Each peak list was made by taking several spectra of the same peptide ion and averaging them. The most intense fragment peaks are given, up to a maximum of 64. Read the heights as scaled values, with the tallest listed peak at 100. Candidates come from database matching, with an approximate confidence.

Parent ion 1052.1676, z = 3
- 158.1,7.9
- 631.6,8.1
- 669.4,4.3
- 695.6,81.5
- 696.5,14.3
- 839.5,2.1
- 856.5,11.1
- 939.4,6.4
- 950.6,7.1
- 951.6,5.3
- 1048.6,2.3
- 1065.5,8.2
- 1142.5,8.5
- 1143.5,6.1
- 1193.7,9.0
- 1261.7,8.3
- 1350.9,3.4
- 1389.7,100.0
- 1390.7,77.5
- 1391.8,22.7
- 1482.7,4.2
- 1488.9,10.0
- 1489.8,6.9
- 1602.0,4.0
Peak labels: 950.6 = y8, 1065.5 = y9, 1193.7 = y10, 1389.7 = y12, 695.6 = y12^2+, 1488.9 = y13, 1602.0 = y14, 939.4 = y27^3+, 669.4 = b7, 1142.5 = b12, 1482.7 = b16, 158.1 = a2, 951.6 = y8 13C, 1143.5 = b12 13C, 1390.7 = y12 13C, 1489.8 = y13 13C
Best hit: NAPGNSQGAEDTPGSVALVPVQDDTQESSRK
Match confidence: high
Close rivals: n/a
Modifications: none; Calculated mass: 3153.4810 Da; Matched intensity: 83%; Bonds covered: 10 of 30; Order not fixed by the main ion series: N1-G4, N5-Q7, G8-T12, P13-V16, P20-V21, D24-K31

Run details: Sample species: Zea mays. The data were collected using HCD fragmentation. Fragment tolerance: 0.5 m/z.